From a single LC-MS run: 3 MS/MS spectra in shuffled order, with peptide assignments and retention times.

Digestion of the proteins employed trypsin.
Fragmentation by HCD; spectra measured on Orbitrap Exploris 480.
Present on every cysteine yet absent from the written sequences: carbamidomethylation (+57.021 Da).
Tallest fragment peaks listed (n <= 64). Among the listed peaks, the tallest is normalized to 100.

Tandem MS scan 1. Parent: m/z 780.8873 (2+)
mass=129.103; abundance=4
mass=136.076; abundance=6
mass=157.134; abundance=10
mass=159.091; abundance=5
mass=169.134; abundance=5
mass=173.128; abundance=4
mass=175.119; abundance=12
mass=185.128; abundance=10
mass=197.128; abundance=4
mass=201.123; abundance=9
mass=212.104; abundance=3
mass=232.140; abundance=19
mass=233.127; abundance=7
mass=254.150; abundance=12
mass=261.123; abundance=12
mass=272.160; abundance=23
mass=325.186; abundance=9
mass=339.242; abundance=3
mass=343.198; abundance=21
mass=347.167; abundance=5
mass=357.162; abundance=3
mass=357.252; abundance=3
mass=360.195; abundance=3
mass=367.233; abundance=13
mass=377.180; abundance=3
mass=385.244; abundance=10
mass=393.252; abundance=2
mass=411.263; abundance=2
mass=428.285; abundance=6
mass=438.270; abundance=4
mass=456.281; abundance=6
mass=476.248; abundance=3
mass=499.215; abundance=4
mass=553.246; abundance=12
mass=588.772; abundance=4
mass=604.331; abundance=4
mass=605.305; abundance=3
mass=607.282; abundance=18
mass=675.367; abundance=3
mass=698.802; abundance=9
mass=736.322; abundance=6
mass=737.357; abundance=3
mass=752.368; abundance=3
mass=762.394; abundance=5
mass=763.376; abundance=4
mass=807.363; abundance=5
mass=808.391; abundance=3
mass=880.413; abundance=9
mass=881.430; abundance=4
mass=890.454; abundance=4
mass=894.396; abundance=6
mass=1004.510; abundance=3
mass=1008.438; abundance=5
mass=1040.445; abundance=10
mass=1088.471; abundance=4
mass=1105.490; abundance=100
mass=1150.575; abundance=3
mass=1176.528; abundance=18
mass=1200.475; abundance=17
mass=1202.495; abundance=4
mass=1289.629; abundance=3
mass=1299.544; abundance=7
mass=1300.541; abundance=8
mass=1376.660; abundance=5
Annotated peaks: y1 +R = 175.119, y2 +G = 232.140, y3 +N(+0.98) = 347.167, y5 +PY = 607.282, y6 +E = 736.322, y7 +A = 807.363, y8 +S = 894.396, y9 +N = 1008.438, y10 +P = 1105.490, y10^2 = 553.246, y11 +A = 1176.528, y11^2 = 588.772, b2 +AI = 185.128, b3 +S = 272.160, b4 +L = 385.244, b5 +A = 456.281, y10-17 = 1088.471, b3-18 = 254.150, b4-18 = 367.233, b5-18 = 438.270, a2 = 157.134, a4 = 357.252, a5 = 428.285, int IS-28 = 173.128, int IS = 201.123, int PN = 212.104, int PY-28 = 233.127, int PY = 261.123, int PNSAE = 499.215, immonium Y = 136.076
Candidates: {"AISLAPNSAEPYN(+0.98)GR": "98%"}
Retention time: 75.0 min

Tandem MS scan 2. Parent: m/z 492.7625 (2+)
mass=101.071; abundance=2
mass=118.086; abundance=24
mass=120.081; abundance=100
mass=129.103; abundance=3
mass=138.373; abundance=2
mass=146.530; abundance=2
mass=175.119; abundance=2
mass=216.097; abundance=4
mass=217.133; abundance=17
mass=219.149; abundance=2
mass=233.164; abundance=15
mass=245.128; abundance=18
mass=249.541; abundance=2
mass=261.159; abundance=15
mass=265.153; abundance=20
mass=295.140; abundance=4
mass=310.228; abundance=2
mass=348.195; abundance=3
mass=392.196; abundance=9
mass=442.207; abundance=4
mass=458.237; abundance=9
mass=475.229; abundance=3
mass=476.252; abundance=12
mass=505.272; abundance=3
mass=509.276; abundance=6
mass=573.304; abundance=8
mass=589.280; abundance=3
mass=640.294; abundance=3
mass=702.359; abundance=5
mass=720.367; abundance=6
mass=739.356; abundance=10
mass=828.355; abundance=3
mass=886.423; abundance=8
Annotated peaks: y1 +V = 118.086, y2 +F = 265.153, y4 +PF = 509.276, b2 +FL = 261.159, b3 +S = 348.195, b4 +Q = 476.252, b5 +P = 573.304, b6 +F = 720.367, b4-18 = 458.237, b6-18 = 702.359, a2 = 233.164, int SQ = 216.097, int PF-28 = 217.133, int PF = 245.128, int PFF = 392.196, immonium Q = 101.071, immonium F = 120.081
Candidates: {"FLSQPFFV": "99%"}
Retention time: 124.8 min

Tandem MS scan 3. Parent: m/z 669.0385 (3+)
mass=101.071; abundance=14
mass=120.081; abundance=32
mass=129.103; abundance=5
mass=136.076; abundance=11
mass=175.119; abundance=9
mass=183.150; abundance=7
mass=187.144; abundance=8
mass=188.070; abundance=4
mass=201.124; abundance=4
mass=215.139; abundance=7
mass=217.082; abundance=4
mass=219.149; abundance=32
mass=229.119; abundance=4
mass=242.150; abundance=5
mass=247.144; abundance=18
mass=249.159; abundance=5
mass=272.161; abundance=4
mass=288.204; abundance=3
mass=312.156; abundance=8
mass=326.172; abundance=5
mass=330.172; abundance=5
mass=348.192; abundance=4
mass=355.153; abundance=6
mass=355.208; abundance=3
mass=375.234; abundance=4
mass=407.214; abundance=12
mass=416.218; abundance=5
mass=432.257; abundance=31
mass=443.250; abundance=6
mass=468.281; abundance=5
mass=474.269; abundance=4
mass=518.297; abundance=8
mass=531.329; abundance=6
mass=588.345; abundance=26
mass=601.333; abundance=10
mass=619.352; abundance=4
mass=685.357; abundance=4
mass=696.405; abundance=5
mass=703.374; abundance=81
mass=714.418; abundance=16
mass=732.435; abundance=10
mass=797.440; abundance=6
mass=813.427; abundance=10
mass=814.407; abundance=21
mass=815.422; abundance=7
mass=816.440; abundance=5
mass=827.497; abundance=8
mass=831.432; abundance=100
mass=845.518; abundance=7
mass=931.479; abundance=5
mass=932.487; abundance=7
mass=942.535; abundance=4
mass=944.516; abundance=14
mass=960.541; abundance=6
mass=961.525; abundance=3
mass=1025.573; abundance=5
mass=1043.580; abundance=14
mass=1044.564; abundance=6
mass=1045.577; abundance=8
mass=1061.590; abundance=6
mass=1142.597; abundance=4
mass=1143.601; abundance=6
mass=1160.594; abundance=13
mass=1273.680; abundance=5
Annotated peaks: y1 +R = 175.119, y2 +I = 288.204, y3 +S = 375.234, y4 +G = 432.257, y5 +V = 531.329, y6 +G = 588.345, y7 +N(+0.98) = 703.374, y8 +Q = 831.432, y8^2 = 416.218, y9 +I = 944.516, y10 +T = 1045.577, y11 +D = 1160.594, y12 +L = 1273.680, b2 +VF = 247.144, b3 +T = 348.192, b5 +GL = 518.297, b6 +T = 619.352, b7 +L = 732.435, b8 +L = 845.518, b9 +D = 960.541, b10 +T = 1061.590, y7-18 = 685.357, y8-18 = 813.427, y8-17 = 814.407, y8-18^2 = 407.214, b6-18 = 601.333, b7-18 = 714.418, b8-18 = 827.497, b9-18 = 942.535, b10-18 = 1043.580, a2 = 219.149, int LT-28 = 187.144, int SI = 201.124, int LT = 215.139, int DT = 217.082, int LD = 229.119, int IQ = 242.150, int TGL = 272.161, int TLLD = 443.250, immonium Q = 101.071, immonium F = 120.081
Candidates: {"VFTGLTLLDTIQN(+0.98)GVGSIR": "99%"}
Retention time: 123.2 min